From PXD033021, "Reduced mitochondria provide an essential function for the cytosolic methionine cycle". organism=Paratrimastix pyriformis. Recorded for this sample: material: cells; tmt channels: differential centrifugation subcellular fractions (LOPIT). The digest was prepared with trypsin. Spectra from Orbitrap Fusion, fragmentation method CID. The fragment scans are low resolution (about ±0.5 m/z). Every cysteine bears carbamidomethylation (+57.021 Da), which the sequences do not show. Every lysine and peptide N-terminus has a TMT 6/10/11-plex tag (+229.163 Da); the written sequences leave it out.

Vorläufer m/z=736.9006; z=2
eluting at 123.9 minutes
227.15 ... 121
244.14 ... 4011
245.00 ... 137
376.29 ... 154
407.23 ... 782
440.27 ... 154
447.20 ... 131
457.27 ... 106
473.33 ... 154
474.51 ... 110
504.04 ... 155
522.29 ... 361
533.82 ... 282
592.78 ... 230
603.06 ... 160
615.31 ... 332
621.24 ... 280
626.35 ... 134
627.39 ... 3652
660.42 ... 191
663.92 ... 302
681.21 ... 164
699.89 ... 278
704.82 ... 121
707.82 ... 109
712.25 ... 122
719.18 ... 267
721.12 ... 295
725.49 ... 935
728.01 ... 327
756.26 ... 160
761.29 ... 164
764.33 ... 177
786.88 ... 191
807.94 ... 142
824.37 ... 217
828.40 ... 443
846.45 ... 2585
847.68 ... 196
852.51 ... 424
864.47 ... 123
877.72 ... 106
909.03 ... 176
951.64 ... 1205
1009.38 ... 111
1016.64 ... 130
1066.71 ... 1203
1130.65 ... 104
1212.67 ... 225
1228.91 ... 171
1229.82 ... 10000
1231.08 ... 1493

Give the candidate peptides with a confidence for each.
- LNGLPQVDYPQ [firm, 99%]

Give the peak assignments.
244.14: y(2)
407.23: y(3)
522.29: y(4)
621.24: y(5)
627.39: b(4)
728.01: precursor-18(2+)
828.40: y(7)-18
846.45: y(7)
852.51: b(6)
951.64: b(7)
1066.71: b(8)
1212.67: b(9)-17
1229.82: b(9)

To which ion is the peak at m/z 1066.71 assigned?
m/z 1066.71 corresponds to b(8), i.e. the first 8 residues (LNGLPQVD), charge 1+.

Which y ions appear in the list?
y2, y3, y4, y5 and y7.

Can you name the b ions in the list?
b4, b6, b7, b8 and b9.